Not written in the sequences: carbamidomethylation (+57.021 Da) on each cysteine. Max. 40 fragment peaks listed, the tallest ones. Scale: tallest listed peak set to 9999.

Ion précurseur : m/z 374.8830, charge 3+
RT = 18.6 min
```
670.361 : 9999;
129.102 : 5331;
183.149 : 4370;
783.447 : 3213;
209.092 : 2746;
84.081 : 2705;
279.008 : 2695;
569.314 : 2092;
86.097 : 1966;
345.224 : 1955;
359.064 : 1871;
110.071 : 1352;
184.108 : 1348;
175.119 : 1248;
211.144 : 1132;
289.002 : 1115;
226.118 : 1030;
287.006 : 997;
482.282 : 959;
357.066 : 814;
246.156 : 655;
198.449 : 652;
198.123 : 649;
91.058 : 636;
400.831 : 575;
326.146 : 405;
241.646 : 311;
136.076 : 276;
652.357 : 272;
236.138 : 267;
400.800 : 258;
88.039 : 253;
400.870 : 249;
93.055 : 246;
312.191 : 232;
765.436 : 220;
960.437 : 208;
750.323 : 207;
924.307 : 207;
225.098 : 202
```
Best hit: NKPITSHVAR
Probability: 99%
Other candidates: none in contention
PTMs: none | Calculated mass: 1121.6305 Da | Bonds covered: 7 of 9 | Precursor neutral mass: 1121.627 Da | Residues the ladder does not order: N1-P3
Peaks accounted for:
```
670.361 : 9999 <y6>;
129.102 : 5331 <unassigned>;
183.149 : 4370 <PI-28 internal>;
783.447 : 3213 <y7>;
209.092 : 2746 <unassigned>;
84.081 : 2705 <imm(K-17)>;
279.008 : 2695 <unassigned>;
569.314 : 2092 <y5>;
86.097 : 1966 <imm(L/I)>;
345.224 : 1955 <y3>;
359.064 : 1871 <unassigned>;
110.071 : 1352 <imm(H)>;
184.108 : 1348 <unassigned>;
175.119 : 1248 <y1>;
211.144 : 1132 <PI internal>;
289.002 : 1115 <unassigned>;
226.118 : 1030 <b2-17>;
287.006 : 997 <unassigned>;
482.282 : 959 <y4>;
357.066 : 814 <unassigned>;
246.156 : 655 <y2>;
198.449 : 652 <unassigned>;
198.123 : 649 <unassigned>;
91.058 : 636 <unassigned>;
400.831 : 575 <unassigned>;
326.146 : 405 <TSH internal>;
241.646 : 311 <y4^2>;
136.076 : 276 <unassigned>;
652.357 : 272 <y6-18>;
236.138 : 267 <unassigned>;
400.800 : 258 <unassigned>;
88.039 : 253 <unassigned>;
400.870 : 249 <unassigned>;
93.055 : 246 <unassigned>;
312.191 : 232 <PIT internal>;
765.436 : 220 <y7-18>;
960.437 : 208 <unassigned>;
750.323 : 207 <unassigned>;
924.307 : 207 <unassigned>;
225.098 : 202 <SH internal>
```

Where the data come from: This one is from Schistosoma mansoni. The protein sample was treated with trypsin for digestion. The instrument used was Q Exactive HF.